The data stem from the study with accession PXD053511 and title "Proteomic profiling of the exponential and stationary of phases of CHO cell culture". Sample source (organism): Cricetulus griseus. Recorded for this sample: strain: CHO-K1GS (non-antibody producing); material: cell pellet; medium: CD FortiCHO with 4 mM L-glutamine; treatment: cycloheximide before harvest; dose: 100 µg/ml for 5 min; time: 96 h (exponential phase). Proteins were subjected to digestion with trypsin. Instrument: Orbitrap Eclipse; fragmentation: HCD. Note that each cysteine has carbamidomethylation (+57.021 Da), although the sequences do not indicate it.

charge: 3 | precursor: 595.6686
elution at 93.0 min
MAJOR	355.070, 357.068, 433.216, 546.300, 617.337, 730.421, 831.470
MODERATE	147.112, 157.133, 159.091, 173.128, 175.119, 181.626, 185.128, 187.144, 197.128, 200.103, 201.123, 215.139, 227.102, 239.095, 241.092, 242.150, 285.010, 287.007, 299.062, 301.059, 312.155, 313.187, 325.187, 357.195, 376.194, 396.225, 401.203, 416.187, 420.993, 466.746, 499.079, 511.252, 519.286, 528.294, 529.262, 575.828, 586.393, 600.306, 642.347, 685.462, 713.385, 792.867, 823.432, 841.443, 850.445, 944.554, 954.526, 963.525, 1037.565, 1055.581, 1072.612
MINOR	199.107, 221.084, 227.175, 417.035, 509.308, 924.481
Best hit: LSEAQLAQLTLALGNSR, 0.99
Formula: C76H133N23O26; Theoretical neutral mass: 1783.9792 Da; Matched intensity: 63%; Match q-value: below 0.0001; Neutral mass: 1783.984 Da
Peak annotations:
int(LA-CO)	157.13
a2	173.13
y1	175.12
int(LA)	185.13
int(LT-CO)	187.14
int(LT-H2O)	197.13
int(AQ)	200.10
b2	201.12
int(LT)	215.14
int(QL)	242.15
b3-H2O	312.16
int(AQL)	313.19
y3	376.19
b4	401.20
y4-NH3	416.19
y4	433.22
b5-H2O	511.25
y5-H2O	528.29
b5	529.26
y5	546.30
y6-NH3	600.31
y6	617.34
b6	642.35
b7	713.39
y7	730.42
b8-H2O	823.43
y8	831.47
b8	841.44
y9	944.55
b9	954.53
b10-H2O	1037.57
b10	1055.58
y10	1072.61